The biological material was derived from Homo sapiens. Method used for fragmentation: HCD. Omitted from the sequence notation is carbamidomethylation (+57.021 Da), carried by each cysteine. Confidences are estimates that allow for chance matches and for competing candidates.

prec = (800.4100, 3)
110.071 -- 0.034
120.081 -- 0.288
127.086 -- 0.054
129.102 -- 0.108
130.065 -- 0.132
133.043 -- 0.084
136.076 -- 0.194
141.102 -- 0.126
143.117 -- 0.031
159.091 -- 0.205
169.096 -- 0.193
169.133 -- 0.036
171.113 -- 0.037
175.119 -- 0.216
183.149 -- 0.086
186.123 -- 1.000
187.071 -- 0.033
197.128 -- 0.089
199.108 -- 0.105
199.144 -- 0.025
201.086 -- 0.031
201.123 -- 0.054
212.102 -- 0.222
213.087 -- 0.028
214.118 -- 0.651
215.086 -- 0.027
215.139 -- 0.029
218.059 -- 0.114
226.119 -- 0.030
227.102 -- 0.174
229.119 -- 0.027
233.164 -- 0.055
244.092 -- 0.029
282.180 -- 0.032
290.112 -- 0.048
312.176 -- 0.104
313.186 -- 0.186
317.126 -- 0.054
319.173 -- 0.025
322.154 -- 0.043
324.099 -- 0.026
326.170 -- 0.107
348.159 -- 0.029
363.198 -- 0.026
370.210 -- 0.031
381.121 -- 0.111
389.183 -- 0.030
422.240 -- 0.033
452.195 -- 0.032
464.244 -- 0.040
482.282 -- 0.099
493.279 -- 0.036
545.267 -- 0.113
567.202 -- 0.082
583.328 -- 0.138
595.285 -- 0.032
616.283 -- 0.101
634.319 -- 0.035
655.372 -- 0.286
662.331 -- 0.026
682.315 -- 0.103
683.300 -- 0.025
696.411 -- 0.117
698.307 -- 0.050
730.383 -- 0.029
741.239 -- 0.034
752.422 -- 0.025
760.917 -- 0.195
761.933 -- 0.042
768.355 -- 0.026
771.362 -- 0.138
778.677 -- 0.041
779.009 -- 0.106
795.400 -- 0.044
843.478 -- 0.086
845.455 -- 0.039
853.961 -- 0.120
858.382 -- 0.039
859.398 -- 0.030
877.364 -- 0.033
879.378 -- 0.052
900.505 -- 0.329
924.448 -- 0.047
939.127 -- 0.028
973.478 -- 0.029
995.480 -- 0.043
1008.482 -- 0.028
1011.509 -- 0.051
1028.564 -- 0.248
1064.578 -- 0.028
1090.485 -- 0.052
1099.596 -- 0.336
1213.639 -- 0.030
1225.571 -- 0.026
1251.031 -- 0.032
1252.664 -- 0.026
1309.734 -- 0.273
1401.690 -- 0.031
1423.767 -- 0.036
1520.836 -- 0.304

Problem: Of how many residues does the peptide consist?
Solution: Number of residues: 21.

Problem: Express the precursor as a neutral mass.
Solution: 2398.208 Da, i.e. (m/z − 1.00728) × 3.

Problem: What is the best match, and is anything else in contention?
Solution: {"NVVGCYWPNPLAQGFITGIHR": 0.99}

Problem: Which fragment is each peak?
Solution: imm H 110.07, imm F 120.08, imm C(cam) 133.04, imm Y 136.08, GI-CO internal 143.12, imm W 159.09, GI internal 171.11, y1 175.12, a2 186.12, IT-H2O internal 197.13, VV internal 199.14, PN internal 212.10, b2 214.12, IT internal 215.14, GC internal 218.06, PLA internal 282.18, y2 312.18, b3 313.19, VGC internal 317.13, CY internal 324.10, b4 370.21, GCY internal 381.12, y7++ 422.24, y4 482.28, GCYW internal 567.20, y5 583.33, y12++ 655.37, y6 696.41, y14++ 760.92, y7 843.48, y15-NH3++ 845.46, y15++ 853.96, b7 879.38, y8 900.51, y9 1028.56, b9 1090.49, y10 1099.60, y12 1309.73, y13 1423.77, y14 1520.84

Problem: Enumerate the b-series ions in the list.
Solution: b2, b3, b4, b7 and b9.

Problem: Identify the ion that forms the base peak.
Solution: Peak at m/z 186.123, assigned a2: the first 2 residues (NV), charge 1+, minus CO.

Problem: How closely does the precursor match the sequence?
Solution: Theory gives m/z 800.4074; the error is then +3.2 ppm.